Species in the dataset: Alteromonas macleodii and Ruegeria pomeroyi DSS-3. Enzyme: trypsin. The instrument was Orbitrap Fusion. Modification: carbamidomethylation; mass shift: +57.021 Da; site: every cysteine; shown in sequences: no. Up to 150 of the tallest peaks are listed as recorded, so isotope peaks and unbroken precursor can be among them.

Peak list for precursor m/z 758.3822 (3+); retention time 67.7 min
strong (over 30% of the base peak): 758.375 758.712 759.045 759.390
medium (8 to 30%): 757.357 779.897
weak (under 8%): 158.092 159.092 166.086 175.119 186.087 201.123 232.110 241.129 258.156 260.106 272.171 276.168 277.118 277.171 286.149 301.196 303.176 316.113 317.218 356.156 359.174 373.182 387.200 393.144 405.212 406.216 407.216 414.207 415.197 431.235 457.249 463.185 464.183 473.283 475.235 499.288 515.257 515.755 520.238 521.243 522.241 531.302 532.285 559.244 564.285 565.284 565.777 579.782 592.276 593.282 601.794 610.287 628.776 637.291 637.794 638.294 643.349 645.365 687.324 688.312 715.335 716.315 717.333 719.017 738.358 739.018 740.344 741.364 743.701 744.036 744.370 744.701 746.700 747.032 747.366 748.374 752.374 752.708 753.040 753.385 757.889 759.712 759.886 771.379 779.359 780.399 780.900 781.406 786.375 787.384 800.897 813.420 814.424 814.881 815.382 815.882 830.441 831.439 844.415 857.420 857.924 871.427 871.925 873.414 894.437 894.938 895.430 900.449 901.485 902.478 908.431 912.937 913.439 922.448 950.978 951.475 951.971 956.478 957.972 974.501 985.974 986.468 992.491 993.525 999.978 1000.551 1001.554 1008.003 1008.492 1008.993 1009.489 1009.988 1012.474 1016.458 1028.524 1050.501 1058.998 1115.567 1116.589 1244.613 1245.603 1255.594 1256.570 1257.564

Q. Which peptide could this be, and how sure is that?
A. {"TRDLGGDASREDVANALTQQR": "99%"}

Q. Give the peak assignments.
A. 158.09: y1-NH3 | 175.12: y1 | 186.09: int(AN) | 241.13: b2-NH3 | 258.16: b2 | 286.15: y2-NH3 | 303.18: y2 | 356.16: b3-NH3 | 373.18: b3 | 414.21: y3-NH3 | 431.24: y3 | 515.26: b10(2+) | 515.76: b10(2+) M+1 | 532.29: y4 | 579.78: b11(2+) | 628.78: b12-NH3(2+) | 637.29: b12(2+) | 637.79: b12(2+) M+1 | 638.29: b12(2+) M+2 | 645.37: y5 | 715.34: b7 | 752.37: precursor-H2O(3+) | 752.71: precursor-H2O(3+) M+1 | 753.04: precursor-H2O(3+) M+2 | 758.38: precursor(3+) | 758.71: precursor(3+) M+1 | 759.05: precursor(3+) M+2 | 771.38: y14-NH3(2+) | 779.36: b15(2+) | 779.90: y14(2+) | 780.40: y14(2+) M+1 | 780.90: y14(2+) M+2 | 781.41: y14(2+) M+3 | 786.38: b8 | 813.42: y7-NH3 | 814.88: b16(2+) | 815.38: b16(2+) M+1 | 815.88: b16(2+) M+2 | 830.44: y7 | 831.44: y7 M+1 | 857.42: y16-NH3(2+) | 857.92: y16-NH3(2+) M+1 | 871.43: b17(2+) | 871.93: b17(2+) M+1 | 873.41: b9 | 894.44: y17(2+) | 894.94: y17(2+) M+1 | 901.49: y8 | 912.94: b18-H2O(2+) | 913.44: b18-NH3(2+) | 950.98: y18(2+) | 951.48: y18(2+) M+1 | 951.97: y18(2+) M+2 | 985.97: b19(2+) | 986.47: b19(2+) M+1 | 999.98: y19-NH3(2+) | 1000.55: y9 | 1001.55: y9 M+1 | 1008.49: y19(2+) | 1008.99: y19(2+) M+1 | 1009.49: y19(2+) M+2 | 1009.99: y19(2+) M+3 | 1012.47: b10-NH3 | 1115.57: y10 | 1244.61: y11